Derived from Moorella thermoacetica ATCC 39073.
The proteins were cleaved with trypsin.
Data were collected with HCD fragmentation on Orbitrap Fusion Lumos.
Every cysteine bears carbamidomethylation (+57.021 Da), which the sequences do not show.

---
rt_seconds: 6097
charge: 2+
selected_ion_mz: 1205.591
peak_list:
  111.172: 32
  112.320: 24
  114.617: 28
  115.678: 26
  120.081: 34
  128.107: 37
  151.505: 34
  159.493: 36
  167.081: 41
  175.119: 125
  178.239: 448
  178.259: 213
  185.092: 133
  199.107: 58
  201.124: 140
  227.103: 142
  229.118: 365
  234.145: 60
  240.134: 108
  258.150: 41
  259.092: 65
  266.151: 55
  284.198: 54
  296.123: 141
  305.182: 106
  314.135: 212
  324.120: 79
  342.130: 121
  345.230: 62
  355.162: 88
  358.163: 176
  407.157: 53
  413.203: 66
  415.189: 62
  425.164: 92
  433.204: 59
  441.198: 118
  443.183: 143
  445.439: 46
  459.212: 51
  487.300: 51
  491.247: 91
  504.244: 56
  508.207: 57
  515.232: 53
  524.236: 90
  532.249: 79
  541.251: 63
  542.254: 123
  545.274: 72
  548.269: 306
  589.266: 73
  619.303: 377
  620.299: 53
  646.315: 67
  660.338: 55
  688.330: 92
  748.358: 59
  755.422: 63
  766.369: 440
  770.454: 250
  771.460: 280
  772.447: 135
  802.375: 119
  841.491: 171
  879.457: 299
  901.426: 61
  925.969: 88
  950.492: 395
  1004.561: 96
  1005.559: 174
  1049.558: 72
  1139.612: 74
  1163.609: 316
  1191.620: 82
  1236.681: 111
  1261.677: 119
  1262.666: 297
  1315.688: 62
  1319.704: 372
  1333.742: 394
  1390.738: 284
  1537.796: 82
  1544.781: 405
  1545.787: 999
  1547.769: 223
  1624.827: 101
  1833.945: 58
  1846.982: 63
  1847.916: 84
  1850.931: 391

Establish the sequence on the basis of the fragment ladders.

Precursor (2+) at m/z 1205.591: neutral mass 2409.167 Da.

y ladder, read from the C-terminal end, beginning with water plus a proton (19.018):
y2 234.145: +215.127 = a mass that would fit K + S
y3 305.182: +71.037 = A
y? 491.247: +186.065 = a mass that would fit W, or A + D, or E + G
y? 548.269: +57.022 = G
y? 619.303: +71.034 = A
y? 766.369: +147.066 = F
y? 879.457: +113.088 = L/I
y? 950.492: +71.035 = A
y? 1049.558: +99.066 = V
y? 1163.609: +114.051 = N
y? 1262.666: +99.057 = V
y? 1319.704: +57.038 = G
y? 1390.738: +71.034 = A
y? 1537.796: +147.058 = F
y? 1624.827: +87.031 = S
y? 1850.931: +226.104 = a mass that would fit E + P
From the end of the y ladder to the whole peptide (MH+): 559.24 = a stretch of undetermined residues

b ions read from the N-terminal end; the starting point is a proton (1.007):
b2 229.118: +228.111 = a mass that would fit D + L/I, or E + V, or M + P
b3 358.163: +129.045 = E
b4 459.212: +101.049 = T

Joining the ladders at b 459.212 and y 1850.931: 101.04 = T

Reading, N- to C-terminus: [228.111]ETT[226.104]SFAGVNVALFAG[186.065]A[215.127] (unresolved stretches are given as masses). L = Leu or Ile.

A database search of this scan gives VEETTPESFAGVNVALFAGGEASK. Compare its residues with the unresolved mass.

- VE: calculated 228.111, observed 228.111
- PE: calculated 226.095, observed 226.104
- GE: calculated 186.064, observed 186.065
- SK: calculated 215.127, observed 215.127
Peptide mass: 2409.170 Da (calculated).

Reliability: 0.99
Peaks accounted for: 766.37 = y8, 950.49 = y10, 1850.93 = y19, 619.30 = y7, 1319.70 = y14, 229.12 = b2, 1163.61 = y12, 548.27 = y6, 879.46 = y9, 1262.67 = y13, 1390.74 = y15, 314.14 = int. PES, 358.16 = b3, 296.12 = int. PES-H2O, 201.12 = a2, 542.25 = b5-H2O, 441.20 = b4-H2O, 305.18 = y3, 1624.83 = y17, 491.25 = y5, 925.97 = y19^2+, 1537.80 = y16, 589.27 = int. PESFAG, 1049.56 = y11, 234.15 = y2, 748.36 = y8-H2O, 284.20 = int. VAL, 459.21 = b4, 120.08 = Imm-F